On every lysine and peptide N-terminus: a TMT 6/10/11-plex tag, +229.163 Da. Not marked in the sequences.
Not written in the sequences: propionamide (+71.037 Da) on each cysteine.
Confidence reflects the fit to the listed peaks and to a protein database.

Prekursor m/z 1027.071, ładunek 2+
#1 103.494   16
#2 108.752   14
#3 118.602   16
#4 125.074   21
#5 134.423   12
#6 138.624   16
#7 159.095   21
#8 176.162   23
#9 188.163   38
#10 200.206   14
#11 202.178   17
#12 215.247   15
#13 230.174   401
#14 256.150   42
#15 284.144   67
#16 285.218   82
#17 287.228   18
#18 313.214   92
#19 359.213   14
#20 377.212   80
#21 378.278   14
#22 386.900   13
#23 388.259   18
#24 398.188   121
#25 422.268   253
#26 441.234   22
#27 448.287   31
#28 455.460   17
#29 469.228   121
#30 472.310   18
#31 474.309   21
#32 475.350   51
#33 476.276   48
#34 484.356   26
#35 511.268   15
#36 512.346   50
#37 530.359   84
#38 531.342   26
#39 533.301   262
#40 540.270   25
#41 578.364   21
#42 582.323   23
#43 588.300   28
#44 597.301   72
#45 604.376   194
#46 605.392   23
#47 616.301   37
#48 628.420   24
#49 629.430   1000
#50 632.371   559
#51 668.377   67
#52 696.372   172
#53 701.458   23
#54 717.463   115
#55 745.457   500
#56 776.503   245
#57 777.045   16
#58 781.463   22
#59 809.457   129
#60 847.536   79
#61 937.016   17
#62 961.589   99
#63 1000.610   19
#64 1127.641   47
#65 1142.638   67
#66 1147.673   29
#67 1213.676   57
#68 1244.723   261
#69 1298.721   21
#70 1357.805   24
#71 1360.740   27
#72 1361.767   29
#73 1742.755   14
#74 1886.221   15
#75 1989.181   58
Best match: M(ox)YGVLPWNAFPGKV
How sure: 0.99
Also possible: none close
Modifications: oxidation on M1
Molecular formula: C93[13C]8H151N19[15N]2O22S
Calculated mass: 2052.1272 Da
Explained intensity: 72%
Bonds covered: 10 of 13
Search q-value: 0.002
Species: Mus musculus
Measured neutral mass: 2052.127 Da
Peptide ends: one end was not made by the enzyme
Order taken from the database: Y2-G3, P11-G12, K13-V14
Ion assignments: 629.430 y4+, 632.371 b4-CH4SO+, 745.457 b5-CH4SO+, 230.174 intact tag, 533.301 b3-CH4SO+, 1244.723 y9+, 776.503 y5+, 696.372 b4+, 809.457 b5+, 398.188 internal PWN, 469.228 internal PWNA, 961.589 y7+, 377.212 b1+, 847.536 y6+, 597.301 b3+, 1142.638 b8-CH4SO+, 668.377 a4+, 1213.676 b9-CH4SO+, 475.350 y2+, 512.346 internal PGK, 476.276 b2-CH4SO+, 616.301 internal PWNAF, 1147.673 y8+, 1360.740 b10-CH4SO+, 1357.805 y10+, 781.463 a5+, 159.095 immonium W

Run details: Biological source: Mus musculus. Conditions of this sample: material: brain myelin; mixed conditions: wild type and FA2H knockout at 6, 13 and 17 months. Cleavage enzyme: trypsin. Spectra were acquired on LTQ Orbitrap Velos. Multiply charged fragments may be listed at their singly charged m/z, since the data were charge-deconvoluted.